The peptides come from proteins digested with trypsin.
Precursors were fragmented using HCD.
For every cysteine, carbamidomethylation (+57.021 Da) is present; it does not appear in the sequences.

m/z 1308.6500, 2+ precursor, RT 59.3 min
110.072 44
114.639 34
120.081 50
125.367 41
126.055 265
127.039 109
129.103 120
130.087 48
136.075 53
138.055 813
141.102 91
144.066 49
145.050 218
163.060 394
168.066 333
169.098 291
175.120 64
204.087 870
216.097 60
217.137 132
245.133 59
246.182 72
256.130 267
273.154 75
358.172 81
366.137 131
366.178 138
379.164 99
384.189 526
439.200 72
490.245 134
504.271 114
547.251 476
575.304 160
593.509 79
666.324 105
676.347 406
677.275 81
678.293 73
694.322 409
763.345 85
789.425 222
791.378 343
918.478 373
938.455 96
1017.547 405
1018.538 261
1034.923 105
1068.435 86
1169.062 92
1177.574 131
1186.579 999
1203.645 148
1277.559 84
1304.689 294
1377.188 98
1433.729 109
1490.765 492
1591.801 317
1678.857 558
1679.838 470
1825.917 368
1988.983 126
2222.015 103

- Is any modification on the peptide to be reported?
  No.

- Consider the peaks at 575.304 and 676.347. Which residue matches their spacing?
  Subtraction gives 101.043, which matches the residue mass of threonine (T) (101.048).

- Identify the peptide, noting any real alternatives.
  MIPASQYFSTGETSVVELTAEEVK (prob. 99%)

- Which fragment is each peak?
  y2+ = 246.182; y4+ = 504.271; y5+ = 575.304; y6+ = 676.347; y7+ = 789.425; y8+ = 918.478; y9+ = 1017.547; y11+ = 1203.645; y12+ = 1304.689; y13+ = 1433.729; y14+ = 1490.765; y15+ = 1591.801; y16+ = 1678.857; y17+ = 1825.917; y18+ = 1988.983; y22++ = 1186.579; b2+ = 245.133; b7+ = 791.378; b8+ = 938.455; y1-H2O+ = 129.103; y1-NH3+ = 130.087; y22-H2O++ = 1177.574; a2+ = 217.137; internal PA-CO = 141.102; internal PA = 169.098; internal SQ = 216.097; internal PAS = 256.130; internal SQY = 379.164; internal PASQ = 384.189; internal QYF = 439.200; internal PASQY = 547.251; internal PASQYF = 694.322; immonium F = 120.081; immonium Y = 136.075

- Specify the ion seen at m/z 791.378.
  At m/z 791.378 the ion is b7+, which denotes the first 7 residues (MIPASQY), charge 1+.